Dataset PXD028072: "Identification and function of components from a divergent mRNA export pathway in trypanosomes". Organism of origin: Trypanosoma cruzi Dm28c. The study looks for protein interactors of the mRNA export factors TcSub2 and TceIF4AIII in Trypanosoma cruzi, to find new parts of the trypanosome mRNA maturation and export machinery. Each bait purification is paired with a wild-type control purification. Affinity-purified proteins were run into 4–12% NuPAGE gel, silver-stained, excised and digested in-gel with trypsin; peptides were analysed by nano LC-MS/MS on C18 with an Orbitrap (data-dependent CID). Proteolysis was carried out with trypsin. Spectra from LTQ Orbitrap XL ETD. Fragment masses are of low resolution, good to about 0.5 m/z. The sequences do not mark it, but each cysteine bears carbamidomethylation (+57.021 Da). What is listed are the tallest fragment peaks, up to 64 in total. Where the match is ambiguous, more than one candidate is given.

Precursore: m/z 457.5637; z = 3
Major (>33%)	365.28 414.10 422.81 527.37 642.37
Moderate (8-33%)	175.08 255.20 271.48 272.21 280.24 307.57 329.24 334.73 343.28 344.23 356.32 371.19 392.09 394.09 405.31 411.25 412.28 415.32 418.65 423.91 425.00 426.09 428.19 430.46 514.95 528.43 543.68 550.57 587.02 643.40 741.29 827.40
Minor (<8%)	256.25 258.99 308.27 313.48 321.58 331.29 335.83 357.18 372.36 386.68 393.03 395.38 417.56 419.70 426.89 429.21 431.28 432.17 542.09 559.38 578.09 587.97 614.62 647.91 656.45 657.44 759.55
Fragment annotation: y1 +R (175.08); y2 +P (272.21); y3 +A (343.28); y5 +IA (527.37); y6 +D (642.37); y11^2+ (587.02); b6^2+ (365.28); b7^2+ +D (422.81); b10^2+ +IAA (550.57); y2-17 (255.20); b6-18^2+ (356.32); y4 or b7-18^2+ (414.10); y9^2+ or b9^2+ (514.95); y5 M+1 (528.43); y6 M+1 (643.40)
Candidate: (ac)-RSGRDDDIAAPR 0.85
Modifications: acetylation on the N-terminus | Molecular formula: C54H91N21O21 | Theoretical neutral mass: 1369.6698 Da | Precursor mass error: -0.4 ppm | Matched intensity: 54% | Order not fixed by the main ion series: S2-D6, I8-A9